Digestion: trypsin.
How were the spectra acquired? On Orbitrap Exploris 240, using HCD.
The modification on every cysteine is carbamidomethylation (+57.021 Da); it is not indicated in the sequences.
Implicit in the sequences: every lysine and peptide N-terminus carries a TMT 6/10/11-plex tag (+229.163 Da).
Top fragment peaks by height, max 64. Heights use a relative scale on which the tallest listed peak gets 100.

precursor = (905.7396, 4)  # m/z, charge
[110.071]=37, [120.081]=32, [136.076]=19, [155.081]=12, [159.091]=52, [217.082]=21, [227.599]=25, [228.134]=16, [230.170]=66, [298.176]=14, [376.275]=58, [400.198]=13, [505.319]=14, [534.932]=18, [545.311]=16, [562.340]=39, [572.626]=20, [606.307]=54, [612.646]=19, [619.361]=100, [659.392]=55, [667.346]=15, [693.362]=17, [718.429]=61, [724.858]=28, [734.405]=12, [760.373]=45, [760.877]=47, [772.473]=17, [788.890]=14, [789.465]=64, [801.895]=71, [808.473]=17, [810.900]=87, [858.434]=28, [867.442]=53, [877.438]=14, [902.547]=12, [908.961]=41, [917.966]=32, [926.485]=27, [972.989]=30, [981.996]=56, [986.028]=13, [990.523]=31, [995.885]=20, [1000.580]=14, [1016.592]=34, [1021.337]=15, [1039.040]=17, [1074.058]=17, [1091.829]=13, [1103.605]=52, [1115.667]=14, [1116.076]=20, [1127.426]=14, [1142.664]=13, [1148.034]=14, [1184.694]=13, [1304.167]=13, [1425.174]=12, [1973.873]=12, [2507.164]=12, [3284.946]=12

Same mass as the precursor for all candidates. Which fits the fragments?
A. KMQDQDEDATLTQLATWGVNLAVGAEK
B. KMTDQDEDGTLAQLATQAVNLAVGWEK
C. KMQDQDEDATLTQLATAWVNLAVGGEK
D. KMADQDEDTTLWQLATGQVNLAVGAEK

Final answer: C, KMQDQDEDATLTQLATAWVNLAVGGEK. Looking at matched b and y ions, we get 12 for A, 2 for B, 19 for C and 2 for D.

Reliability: confident
Peak labels: 159.091 imm(W); 228.134 int(NL); 230.170 intact tag; 376.275 y_1; 400.198 int(WVN); 505.319 y_2; 545.311 b_5 2+; 562.340 y_3; 619.361 y_4; 667.346 b_7 2+; 718.429 y_5; 724.858 b_8 2+; 760.373 b_9 2+; 760.877 b_9 2+ 13C; 789.465 y_6; 801.895 b_10-H2O 2+; 810.900 b_10 2+; 858.434 b_11-H2O 2+; 867.442 b_11 2+; 902.547 y_7; 908.961 b_12-H2O 2+; 917.966 b_12 2+; 972.989 b_13-H2O 2+; 981.996 b_13 2+; 1000.580 y_17 2+; 1016.592 y_8; 1074.058 b_15 2+; 1115.667 y_9; 1116.076 b_16-NH3 2+